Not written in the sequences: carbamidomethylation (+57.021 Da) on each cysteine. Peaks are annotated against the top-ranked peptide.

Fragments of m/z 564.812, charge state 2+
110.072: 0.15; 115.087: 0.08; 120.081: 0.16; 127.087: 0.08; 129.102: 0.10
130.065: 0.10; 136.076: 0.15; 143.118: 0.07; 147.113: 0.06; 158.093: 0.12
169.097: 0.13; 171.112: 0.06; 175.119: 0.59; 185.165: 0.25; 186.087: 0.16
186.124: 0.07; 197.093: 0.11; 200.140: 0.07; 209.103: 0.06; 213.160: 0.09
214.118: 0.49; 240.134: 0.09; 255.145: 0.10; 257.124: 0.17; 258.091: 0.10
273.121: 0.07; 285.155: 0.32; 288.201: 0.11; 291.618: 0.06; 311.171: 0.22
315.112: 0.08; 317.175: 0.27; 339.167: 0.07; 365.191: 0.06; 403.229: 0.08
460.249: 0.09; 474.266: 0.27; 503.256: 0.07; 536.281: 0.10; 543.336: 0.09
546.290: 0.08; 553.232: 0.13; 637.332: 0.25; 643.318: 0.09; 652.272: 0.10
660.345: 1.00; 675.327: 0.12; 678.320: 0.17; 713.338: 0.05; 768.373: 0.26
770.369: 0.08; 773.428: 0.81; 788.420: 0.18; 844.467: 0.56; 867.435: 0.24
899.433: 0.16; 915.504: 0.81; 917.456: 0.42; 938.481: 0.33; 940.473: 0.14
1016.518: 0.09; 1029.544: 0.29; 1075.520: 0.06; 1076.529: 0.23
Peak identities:
158.093: y1-NH3
175.119: y1
186.087: internal NA
186.124: a2
197.093: b2-NH3
214.118: b2
257.124: internal NAA
273.121: y2-NH3
285.155: b3
339.167: b4-NH3
403.229: y3
474.266: y4
643.318: y5-NH3
660.345: y5
773.428: y6
844.467: y7
915.504: y8
1029.544: y9
Likeliest peptide: VNAALWALDR (prob. 99%)
Elemental formula: C51H81N15O14
Theoretical neutral mass: 1127.6087 Da
Bond coverage: 8 of 9
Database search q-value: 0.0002
Measured neutral mass: 1127.609 Da
Residues whose order the peaks leave open: L8-D9
Probably co-isolated: LGPCWHAVMTTYPR [z=3] - b2 171.112, y4 536.281, y5 637.332, y6 768.373, y7 867.435

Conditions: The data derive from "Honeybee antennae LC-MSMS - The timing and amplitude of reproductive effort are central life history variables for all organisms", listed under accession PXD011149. Sample source (organism): Apis mellifera. Digestion protease: trypsin. MS instrument: Q Exactive.